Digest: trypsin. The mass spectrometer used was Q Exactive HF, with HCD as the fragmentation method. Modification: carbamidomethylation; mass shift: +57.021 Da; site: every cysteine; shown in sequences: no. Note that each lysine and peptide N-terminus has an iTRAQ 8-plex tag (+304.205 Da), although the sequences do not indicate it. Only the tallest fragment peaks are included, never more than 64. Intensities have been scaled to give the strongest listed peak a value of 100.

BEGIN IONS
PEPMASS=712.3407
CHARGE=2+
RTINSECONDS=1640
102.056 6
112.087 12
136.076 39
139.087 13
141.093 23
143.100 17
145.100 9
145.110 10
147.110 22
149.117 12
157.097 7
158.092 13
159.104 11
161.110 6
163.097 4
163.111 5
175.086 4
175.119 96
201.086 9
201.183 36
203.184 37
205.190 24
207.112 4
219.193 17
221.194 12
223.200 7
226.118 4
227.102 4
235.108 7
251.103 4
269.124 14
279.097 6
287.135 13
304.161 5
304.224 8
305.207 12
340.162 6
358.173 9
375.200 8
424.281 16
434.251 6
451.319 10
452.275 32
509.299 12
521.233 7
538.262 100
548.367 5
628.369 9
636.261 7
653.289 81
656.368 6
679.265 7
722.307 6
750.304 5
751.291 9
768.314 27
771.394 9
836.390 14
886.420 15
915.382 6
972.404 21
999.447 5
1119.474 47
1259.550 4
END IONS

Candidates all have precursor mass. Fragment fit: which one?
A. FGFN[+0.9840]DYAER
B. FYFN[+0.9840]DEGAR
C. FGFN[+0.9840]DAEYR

Option A. Per candidate, the matched b and y ions number 13 for A, 3 for B and 11 for C.

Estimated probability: 0.99
Fragment annotation: y1 = 175.12, y2 = 304.16, y3 = 375.20, y4 = 538.26, y5 = 653.29, y6 = 768.31, y7 = 915.38, y8 = 972.40, b1 = 452.28, b2 = 509.30, b3 = 656.37, b4 = 771.39, b5 = 886.42, y1-NH3 = 158.09, y2-NH3 = 287.14, y3-NH3 = 358.17, y4-NH3 = 521.23, y5-NH3 = 636.26, y6-H2O = 750.30, y6-NH3 = 751.29, a1 = 424.28, a3 = 628.37, AE internal = 201.09, YA-CO internal = 207.11, YA internal = 235.11, DY-CO internal = 251.10, DY internal = 279.10, E immonium = 102.06, R-NH3 immonium = 112.09, Y immonium = 136.08